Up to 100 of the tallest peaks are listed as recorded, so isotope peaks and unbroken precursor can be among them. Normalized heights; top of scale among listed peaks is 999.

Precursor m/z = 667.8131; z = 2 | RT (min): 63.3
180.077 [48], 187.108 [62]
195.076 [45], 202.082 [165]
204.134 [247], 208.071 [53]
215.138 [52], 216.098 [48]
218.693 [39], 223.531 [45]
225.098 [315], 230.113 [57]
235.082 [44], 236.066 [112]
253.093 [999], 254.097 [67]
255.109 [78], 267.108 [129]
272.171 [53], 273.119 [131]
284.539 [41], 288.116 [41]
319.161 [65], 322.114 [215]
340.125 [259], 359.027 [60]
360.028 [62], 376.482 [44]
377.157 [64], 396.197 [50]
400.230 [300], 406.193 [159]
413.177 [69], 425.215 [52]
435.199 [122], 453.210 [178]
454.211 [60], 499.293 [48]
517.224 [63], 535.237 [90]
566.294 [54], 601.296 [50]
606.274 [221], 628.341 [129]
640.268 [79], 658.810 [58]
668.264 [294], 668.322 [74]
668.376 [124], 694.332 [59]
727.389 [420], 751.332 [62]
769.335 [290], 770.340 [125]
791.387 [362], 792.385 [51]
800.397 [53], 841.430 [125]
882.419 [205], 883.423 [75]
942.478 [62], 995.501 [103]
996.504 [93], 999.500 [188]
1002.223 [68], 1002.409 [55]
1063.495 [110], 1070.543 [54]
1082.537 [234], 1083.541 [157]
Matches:
  DHSLIYAESDGK (99%)
Elemental formula: C57H87N15O22 | Calculated monoisotopic mass: 1333.6150 Da | Precursor error: -2.5 ppm | From protein: Zeta-carotene desaturase (CT1414, Q8KCK1) | Species: Chlorobaculum tepidum | Observed mass: 1333.612 Da
Peak identities: y2-NH3 at 187.108, y2 at 204.134, a2 at 225.098, b2-H2O at 235.082, b2 at 253.093, b2 iso1 at 254.097, y3 at 319.161, b3-H2O at 322.114, b3 at 340.125, y4 at 406.193, a4 at 425.215, b4-H2O at 435.199, b4 at 453.210, b4 iso1 at 454.211, y5-H2O at 517.224, y5 at 535.237, b5 at 566.294, y11-H2O 2+ at 601.296, y6 at 606.274, precursor-H2O 2+ at 658.810, y7-H2O at 751.332, y7 at 769.335, y7 iso1 at 770.340, b7 at 800.397, y8 at 882.419, y8 iso1 at 883.423, y9 at 995.501, y9 iso1 at 996.504, y10 at 1082.537, y10 iso1 at 1083.541
Further peaks fit a co-eluting peptide: NSAGTNPFM(ox)PQR/2 at m/z 668.31, with b2 at 202.082, b3 at 273.119, y3 at 400.230, y5 at 694.332, y6 at 791.387, y9 at 1063.495

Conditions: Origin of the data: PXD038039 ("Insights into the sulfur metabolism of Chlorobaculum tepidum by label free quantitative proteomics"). The specimen is from Chlorobaculum tepidum TLS. The sample: material: whole cell lysate; time: 40 hours post incubation. The protease here was trypsin. Fragment ions were generated by HCD.